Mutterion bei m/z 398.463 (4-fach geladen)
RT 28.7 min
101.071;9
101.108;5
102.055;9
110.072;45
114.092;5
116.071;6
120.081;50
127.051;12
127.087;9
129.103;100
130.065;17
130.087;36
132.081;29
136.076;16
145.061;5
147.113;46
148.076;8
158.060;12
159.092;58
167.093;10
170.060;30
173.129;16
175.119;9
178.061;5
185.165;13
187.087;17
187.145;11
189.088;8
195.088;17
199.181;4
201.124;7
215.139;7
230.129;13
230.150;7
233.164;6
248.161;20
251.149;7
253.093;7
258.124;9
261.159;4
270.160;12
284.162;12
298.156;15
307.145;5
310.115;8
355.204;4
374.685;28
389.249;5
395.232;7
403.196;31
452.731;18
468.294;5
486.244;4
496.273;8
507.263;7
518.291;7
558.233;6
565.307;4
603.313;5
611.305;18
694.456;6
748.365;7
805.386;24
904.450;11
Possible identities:
#1 AWKSTLVGHDTFTK	firm
Chemical formula: C73H111N19O21
Calculated mass: 1589.8202 Da
Intensity explained: 64%
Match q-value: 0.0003
Measured neutral mass: 1589.823 Da
Termini: one end was not made by the enzyme
Annotation: y1 at 147.113, y2 at 248.161, y3 at 395.232, y4 at 496.273, y5 at 611.305, y6 at 748.365, y6²⁺ at 374.685, y7 at 805.386, y7²⁺ at 403.196, y8 at 904.450, y8²⁺ at 452.731, y11²⁺ at 603.313, b2 at 258.124, y1-H2O at 129.103, y1-NH3 at 130.087, y2-H2O at 230.150, y2-NH3²⁺ at 116.071, a2 at 230.129, GH-CO internal at 167.093, TL-CO internal at 187.145, ST internal at 189.088, GH internal at 195.088, TL internal at 215.139, HD internal at 253.093, GHD internal at 310.115, K immonium at 101.108, H immonium at 110.072, F immonium at 120.081, W immonium at 159.092

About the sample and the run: Biological source: Homo sapiens. The sample: strain: SH-SY5Y; material: cells; genotype: TurboID-TDP43 wild type; extract: streptavidin pull-down. Peptides were produced with trypsin as the protease. The peptide ions were fragmented by HCD; the mass spectrometer was Q Exactive.